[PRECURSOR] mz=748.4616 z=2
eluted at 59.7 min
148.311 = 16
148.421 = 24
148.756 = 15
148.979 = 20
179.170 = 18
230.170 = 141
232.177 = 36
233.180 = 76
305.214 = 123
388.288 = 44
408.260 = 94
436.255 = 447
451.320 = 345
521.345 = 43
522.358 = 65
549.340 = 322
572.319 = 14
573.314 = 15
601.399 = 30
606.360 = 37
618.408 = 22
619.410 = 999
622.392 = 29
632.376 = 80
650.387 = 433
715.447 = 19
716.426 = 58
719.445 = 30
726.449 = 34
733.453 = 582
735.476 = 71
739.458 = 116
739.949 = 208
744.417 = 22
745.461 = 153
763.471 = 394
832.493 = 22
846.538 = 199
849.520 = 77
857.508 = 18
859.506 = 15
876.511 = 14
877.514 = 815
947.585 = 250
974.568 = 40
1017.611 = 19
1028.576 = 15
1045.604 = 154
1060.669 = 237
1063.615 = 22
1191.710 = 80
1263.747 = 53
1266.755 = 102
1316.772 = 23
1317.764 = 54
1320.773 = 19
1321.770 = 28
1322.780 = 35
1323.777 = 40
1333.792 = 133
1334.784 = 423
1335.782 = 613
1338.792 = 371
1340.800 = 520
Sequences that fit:
#1 [+304.2071]-MLTINPAK[+304.2071]: 0.99
Formula: C55[13C]14H120N12[15N]4O17S
Error: -0.2 ppm
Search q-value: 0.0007
Neutral mass: 1494.909 Da
Assigned peaks: 305.214 [whole tag] | 408.260 [a1] | 436.255 [b1] | 451.320 [y1] | 521.345 [a2] | 522.358 [y2] | 549.340 [b2] | 601.399 [y3-H2O] | 619.410 [y3] | 622.392 [a3] | 632.376 [b3-H2O] | 650.387 [b3] | 715.447 [y4-H2O] | 716.426 [y4-NH3] | 733.453 [y4] | 735.476 [a4] | 739.458 [prec-H2O²⁺] | 739.949 [prec-NH3²⁺] | 745.461 [b4-H2O] | 763.471 [b4] | 846.538 [y5] | 849.520 [a5] | 859.506 [b5-H2O] | 877.514 [b5] | 947.585 [y6] | 974.568 [b6] | 1017.611 [a7] | 1028.576 [b7-NH3] | 1045.604 [b7] | 1060.669 [y7]

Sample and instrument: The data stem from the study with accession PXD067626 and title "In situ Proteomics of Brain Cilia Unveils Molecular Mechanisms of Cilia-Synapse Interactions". The biological source of the sample is Mus musculus. Sample conditions: extract: streptavidin-enriched biotinylated proteins; fraction: fraction 11. Digestion enzyme: trypsin. Fragmentation: HCD.